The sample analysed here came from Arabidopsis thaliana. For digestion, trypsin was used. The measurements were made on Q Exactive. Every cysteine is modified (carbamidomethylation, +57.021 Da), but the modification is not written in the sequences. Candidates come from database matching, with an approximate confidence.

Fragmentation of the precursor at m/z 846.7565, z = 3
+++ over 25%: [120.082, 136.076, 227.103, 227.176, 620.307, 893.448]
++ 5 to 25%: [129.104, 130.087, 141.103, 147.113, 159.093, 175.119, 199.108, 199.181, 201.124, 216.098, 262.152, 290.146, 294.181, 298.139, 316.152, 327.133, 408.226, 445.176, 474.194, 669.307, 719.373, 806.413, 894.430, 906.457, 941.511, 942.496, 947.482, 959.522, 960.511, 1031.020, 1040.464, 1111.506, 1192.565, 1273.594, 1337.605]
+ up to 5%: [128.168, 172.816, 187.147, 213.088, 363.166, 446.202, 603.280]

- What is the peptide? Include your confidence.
  ILINTFQELEPEAM[Oxidation]SSVPDNFK (prob. 99%)

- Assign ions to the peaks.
  - y1, 147.113
- y2, 294.181
- y3, 408.226
- y5, 620.307
- y6, 719.373
- y7, 806.413
- y8, 893.448
- y9, 1040.464
- y10, 1111.506
- y12, 1337.605
- y12++, 669.307
- b2, 227.176
- b8, 959.522
- y1-H2O, 129.104
- y1-NH3, 130.087
- y5-NH3, 603.280
- b8-H2O, 941.511
- b8-NH3, 942.496
- a2, 199.181
- int(EP-CO), 199.108
- int(PD), 213.088
- int(NT), 216.098
- int(EP), 227.103
- int(PEA), 298.139
- int(PDN), 327.133
- int(NTF), 363.166
- int(PEAM[Oxidation]), 445.176
- immonium F, 120.082

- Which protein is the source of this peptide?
  UDP-glycosyltransferase 75D1 (UGT75D1, O23406), residues 227 to 248; number of other genes with the same peptide: 2.

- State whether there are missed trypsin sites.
  No, none.

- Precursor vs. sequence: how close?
  Calc. m/z 846.7526, error +4.6 ppm.